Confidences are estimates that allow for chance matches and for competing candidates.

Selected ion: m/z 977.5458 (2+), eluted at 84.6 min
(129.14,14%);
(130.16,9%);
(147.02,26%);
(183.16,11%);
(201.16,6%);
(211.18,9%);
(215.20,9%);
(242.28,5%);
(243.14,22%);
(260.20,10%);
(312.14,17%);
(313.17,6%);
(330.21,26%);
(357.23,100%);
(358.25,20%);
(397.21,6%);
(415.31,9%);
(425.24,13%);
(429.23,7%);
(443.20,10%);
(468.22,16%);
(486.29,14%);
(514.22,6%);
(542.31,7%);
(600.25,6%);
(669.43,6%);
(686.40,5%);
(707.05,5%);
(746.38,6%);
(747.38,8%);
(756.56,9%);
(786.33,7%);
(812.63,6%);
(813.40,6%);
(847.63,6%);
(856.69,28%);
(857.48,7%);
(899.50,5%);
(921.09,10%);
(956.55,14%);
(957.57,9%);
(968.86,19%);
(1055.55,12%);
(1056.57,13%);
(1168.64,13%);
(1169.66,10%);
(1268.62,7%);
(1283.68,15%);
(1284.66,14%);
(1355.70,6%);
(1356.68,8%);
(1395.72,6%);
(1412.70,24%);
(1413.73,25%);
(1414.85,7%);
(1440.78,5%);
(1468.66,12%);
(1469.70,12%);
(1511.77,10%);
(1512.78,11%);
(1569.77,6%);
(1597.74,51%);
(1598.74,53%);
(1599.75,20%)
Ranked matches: {"LESLVEDLVNRSIEPLK": "99%"}
Chemical formula: C86H148N22O29 | Theoretical neutral mass: 1953.0783 Da | Bonds covered: 15 of 16 | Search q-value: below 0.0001 | Stretches of unproven order: N10-R11
What each peak is:
(129.14,14%) "y1-H2O";
(130.16,9%) "?";
(147.02,26%) "y1";
(183.16,11%) "?";
(201.16,6%) "?";
(211.18,9%) "?";
(215.20,9%) "a2";
(242.28,5%) "y2-H2O";
(243.14,22%) "b2 or y2-NH3";
(260.20,10%) "y2";
(312.14,17%) "b3-H2O";
(313.17,6%) "?";
(330.21,26%) "b3";
(357.23,100%) "y3";
(358.25,20%) "y3 M+1";
(397.21,6%) "?";
(415.31,9%) "?";
(425.24,13%) "b4-H2O";
(429.23,7%) "?";
(443.20,10%) "b4";
(468.22,16%) "y4-H2O";
(486.29,14%) "y4";
(514.22,6%) "a5";
(542.31,7%) "b5";
(600.25,6%) "?";
(669.43,6%) "?";
(686.40,5%) "y6";
(707.05,5%) "y12^2";
(746.38,6%) "?";
(747.38,8%) "y13-H2O^2";
(756.56,9%) "y13^2";
(786.33,7%) "b7";
(812.63,6%) "?";
(813.40,6%) "y14^2";
(847.63,6%) "?";
(856.69,28%) "y15^2";
(857.48,7%) "?";
(899.50,5%) "b8";
(921.09,10%) "y16^2";
(956.55,14%) "y8";
(957.57,9%) "y8 M+1";
(968.86,19%) "?";
(1055.55,12%) "y9";
(1056.57,13%) "?";
(1168.64,13%) "y10";
(1169.66,10%) "y10 M+1";
(1268.62,7%) "b11";
(1283.68,15%) "y11";
(1284.66,14%) "y11 M+1";
(1355.70,6%) "b12";
(1356.68,8%) "?";
(1395.72,6%) "y12-NH3";
(1412.70,24%) "y12";
(1413.73,25%) "y12 M+1";
(1414.85,7%) "?";
(1440.78,5%) "a13";
(1468.66,12%) "b13";
(1469.70,12%) "b13 M+1";
(1511.77,10%) "y13";
(1512.78,11%) "y13 M+1";
(1569.77,6%) "a14";
(1597.74,51%) "b14";
(1598.74,53%) "b14 M+1";
(1599.75,20%) "?"

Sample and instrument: Cleaved with trypsin. Mass spectrometer: Orbitrap Fusion. Fragmentation method: HCD. Fragment masses are of low resolution, good to about 0.5 m/z.